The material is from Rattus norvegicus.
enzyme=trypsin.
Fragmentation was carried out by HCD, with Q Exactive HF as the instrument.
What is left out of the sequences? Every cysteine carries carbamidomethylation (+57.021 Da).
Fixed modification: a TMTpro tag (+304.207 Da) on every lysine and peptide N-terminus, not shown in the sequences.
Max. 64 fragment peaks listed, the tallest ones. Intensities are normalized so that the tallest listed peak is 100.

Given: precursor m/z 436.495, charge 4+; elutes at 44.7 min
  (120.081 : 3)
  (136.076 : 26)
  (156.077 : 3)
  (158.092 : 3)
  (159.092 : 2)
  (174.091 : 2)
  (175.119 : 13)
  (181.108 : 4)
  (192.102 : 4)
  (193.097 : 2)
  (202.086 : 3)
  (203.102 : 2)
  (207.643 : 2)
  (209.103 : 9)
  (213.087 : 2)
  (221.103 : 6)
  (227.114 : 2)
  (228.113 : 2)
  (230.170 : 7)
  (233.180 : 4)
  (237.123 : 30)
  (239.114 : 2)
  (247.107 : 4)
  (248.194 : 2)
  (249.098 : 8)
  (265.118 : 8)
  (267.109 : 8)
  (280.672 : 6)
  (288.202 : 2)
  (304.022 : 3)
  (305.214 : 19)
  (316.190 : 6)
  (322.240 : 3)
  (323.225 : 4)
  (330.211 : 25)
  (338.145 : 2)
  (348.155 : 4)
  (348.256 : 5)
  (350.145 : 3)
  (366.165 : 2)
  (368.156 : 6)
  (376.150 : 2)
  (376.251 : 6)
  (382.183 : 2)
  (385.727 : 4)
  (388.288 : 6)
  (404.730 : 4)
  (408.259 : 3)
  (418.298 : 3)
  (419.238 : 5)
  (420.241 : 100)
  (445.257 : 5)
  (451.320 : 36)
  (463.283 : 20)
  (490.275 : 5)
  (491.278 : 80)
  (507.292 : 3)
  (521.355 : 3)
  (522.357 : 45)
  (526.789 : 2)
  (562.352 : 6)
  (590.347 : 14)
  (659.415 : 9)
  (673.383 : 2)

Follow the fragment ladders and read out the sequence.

Precursor neutral mass is 1741.951 Da (m/z 436.495, charge state 4+).

y series, read from the C-terminus, beginning at water plus a proton (19.018):
y1 451.320: +432.302 = K(+304.21)
y2 522.357: +71.037 = A
y3 659.415: +137.058 = H
Taking the last y ion from MH+ leaves 1083.54 = residues left unassigned

For the b series, read from the N-terminus and start from a proton (1.007):
b1 420.241: +419.234 = D with the terminal +304.21
b2 491.278: +71.037 = A
b3 590.347: +99.069 = V

From b 590.347, y 659.415 and the neutral mass: 494.20 = residues left unassigned

Reading, N- to C-terminus: DAV(494.20 Da)HAK (unresolved stretches are given as masses).

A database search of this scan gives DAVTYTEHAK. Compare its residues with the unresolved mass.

494.20 = TYTE (calculated 494.201)
Its calculated mass is 1741.950 Da, and the precursor gives 1741.951.

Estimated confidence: very high
Explained peaks: 420.24 b1, 491.28 b2, 522.36 y2, 451.32 y1, 237.12 int. TY-CO, 136.08 imm. Y, 330.21 y3²⁺, 463.28 a2, 305.21 tag ion, 590.35 b3, 209.10 int. HA, 659.42 y3, 267.11 int. EH, 249.10 int. EH-H2O, 265.12 int. TY, 368.16 int. TEH, 562.35 a3, 445.26 y5²⁺, 181.11 int. HA-CO, 247.11 int. TY-H2O, 348.16 int. TYT-H2O, 385.73 y4-H2O²⁺, 350.15 int. TEH-H2O, 338.15 int. EHA, 526.79 y6²⁺, 239.11 int. EH-CO, 673.38 b4-H2O, 366.17 int. TYT